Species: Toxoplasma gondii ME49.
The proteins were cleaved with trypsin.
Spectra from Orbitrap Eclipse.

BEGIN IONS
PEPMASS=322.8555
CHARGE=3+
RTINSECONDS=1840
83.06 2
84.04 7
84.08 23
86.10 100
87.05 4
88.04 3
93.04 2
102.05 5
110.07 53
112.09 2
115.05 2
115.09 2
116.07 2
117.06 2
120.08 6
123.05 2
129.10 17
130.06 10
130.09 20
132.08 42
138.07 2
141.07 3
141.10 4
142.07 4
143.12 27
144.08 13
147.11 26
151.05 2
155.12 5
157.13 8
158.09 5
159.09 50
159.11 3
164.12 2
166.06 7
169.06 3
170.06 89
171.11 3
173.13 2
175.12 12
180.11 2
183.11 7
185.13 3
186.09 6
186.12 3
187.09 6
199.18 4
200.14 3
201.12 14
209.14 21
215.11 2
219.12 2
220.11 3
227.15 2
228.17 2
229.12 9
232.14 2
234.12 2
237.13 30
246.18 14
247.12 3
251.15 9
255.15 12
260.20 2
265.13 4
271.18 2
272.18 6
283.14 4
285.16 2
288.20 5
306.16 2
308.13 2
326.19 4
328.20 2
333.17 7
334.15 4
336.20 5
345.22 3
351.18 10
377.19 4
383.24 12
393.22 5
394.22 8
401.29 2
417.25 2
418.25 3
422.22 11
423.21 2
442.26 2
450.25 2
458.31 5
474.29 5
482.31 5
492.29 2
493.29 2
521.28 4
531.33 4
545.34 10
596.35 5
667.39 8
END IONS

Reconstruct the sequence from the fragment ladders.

The precursor m/z of 322.8555 at charge 3+ translates to a neutral mass of 965.545 Da.

y ions read from the C-terminal end; the starting point is water plus a proton (19.018):
y1 147.11: +128.09 = K
y2 246.18: +99.07 = V
y3 383.24: +137.06 = H
y4 482.31: +99.07 = V
y5 596.35: +114.04 = N
y6 667.39: +71.04 = A
The last y ion falls 299.16 short of MH+, which corresponds to a gap (could be L/I + W, in either order)

Sequence with mass gaps: <gap 299.16>ANVHVK.

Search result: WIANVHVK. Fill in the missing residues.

WI accounts for the 299.16 gap (calc. 299.163).
Whole peptide: calculated 965.545 Da, measured 965.545.

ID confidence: firm
Assignments: 147.11 y1 +K; 246.18 y2 +V; 383.24 y3 +H; 482.31 y4 +V; 596.35 y5 +N; 667.39 y6 +A; 129.10 y1-H2O; 130.09 y1-NH3; 228.17 y2-H2O; 272.18 a2; 285.16 int. ANV; 336.20 int. VHV; 351.18 int. NVH; 422.22 int. ANVH; 450.25 int. NVHV; 84.08 imm K-NH3; 86.10 imm L/I; 87.05 imm N; 110.07 imm H; 159.09 imm W